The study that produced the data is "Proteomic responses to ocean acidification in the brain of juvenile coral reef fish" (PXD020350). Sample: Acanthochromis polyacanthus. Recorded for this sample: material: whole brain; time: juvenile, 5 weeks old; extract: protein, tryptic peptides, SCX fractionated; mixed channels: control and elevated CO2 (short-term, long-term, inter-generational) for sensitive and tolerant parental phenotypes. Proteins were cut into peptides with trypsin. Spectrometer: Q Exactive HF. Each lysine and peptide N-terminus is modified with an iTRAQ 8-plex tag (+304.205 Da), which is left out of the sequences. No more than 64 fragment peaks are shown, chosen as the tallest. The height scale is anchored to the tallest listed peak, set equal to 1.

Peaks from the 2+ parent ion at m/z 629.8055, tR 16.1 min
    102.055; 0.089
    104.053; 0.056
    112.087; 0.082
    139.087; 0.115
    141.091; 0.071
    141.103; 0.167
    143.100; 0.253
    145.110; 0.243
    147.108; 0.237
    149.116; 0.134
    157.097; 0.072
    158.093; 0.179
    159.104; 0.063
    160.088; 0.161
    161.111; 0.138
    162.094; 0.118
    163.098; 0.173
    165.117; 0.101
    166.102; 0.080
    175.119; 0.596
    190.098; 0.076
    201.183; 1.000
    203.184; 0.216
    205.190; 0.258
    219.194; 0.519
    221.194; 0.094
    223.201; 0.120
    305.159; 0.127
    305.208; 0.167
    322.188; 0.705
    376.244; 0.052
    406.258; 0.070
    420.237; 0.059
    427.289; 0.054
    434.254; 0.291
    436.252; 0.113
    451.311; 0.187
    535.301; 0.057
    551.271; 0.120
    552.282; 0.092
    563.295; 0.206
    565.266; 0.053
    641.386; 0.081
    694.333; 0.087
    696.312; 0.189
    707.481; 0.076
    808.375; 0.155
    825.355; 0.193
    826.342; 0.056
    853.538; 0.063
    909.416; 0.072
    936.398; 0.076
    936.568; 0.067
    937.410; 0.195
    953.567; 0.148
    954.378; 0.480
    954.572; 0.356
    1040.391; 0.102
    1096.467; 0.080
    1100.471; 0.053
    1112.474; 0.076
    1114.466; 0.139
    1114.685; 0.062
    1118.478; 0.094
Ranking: {"EEMNEFR": "very high"}
Modified residues: only the fixed ones | Formula: C46[13C]7H83N14[15N]O18S | Share of listed intensity explained: 31% | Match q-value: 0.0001 | Source protein: Internexin neuronal intermediate filament protein, alpha b (A0A3Q1F529) | Residues: 304-310 | Precursor neutral mass: 1257.596 Da | Order not fixed by the main ion series: none
Identified fragments: 102.055: immonium E; 104.053: immonium M; 112.087: immonium R-NH3; 158.093: y1-NH3; 175.119: y1; 305.159: y2-NH3; 322.188: y2; 406.258: a1; 434.254: b1; 535.301: a2; 563.295: b2; 565.266: y4; 694.333: b3; 696.312: y5; 808.375: b4; 825.355: y6; 937.410: b5